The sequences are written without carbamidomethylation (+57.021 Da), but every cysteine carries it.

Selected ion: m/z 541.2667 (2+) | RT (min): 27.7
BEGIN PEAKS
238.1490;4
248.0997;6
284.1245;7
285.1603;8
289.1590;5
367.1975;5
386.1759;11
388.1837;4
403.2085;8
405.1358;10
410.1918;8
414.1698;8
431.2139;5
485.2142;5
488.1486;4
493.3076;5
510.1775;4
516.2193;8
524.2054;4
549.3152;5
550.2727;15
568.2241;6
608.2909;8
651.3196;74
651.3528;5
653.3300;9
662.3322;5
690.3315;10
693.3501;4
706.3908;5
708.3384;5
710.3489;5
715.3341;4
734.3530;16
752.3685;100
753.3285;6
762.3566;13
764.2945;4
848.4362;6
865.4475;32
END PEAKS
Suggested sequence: DTLTTFNNR, probability 85%; DTITTFNNR, probability 15%
I/L variants: identical fragment masses.
Mass error: -1.1 ppm | Matched intensity: 58% | Backbone bonds with an ion: 6 of 8 | Observed mass: 1080.519 Da
Fragment assignments for the first candidate: 289.1590 is y(2), 403.2085 is y(3), 550.2727 is y(4), 651.3196 is y(5), 752.3685 is y(6), 865.4475 is y(7), 431.2139 is b(4), 386.1759 is y(3)-NH3, 734.3530 is y(6)-H2O

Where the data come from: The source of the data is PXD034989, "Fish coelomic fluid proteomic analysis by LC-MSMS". The digestion used trypsin. Recorded on timsTOF Pro.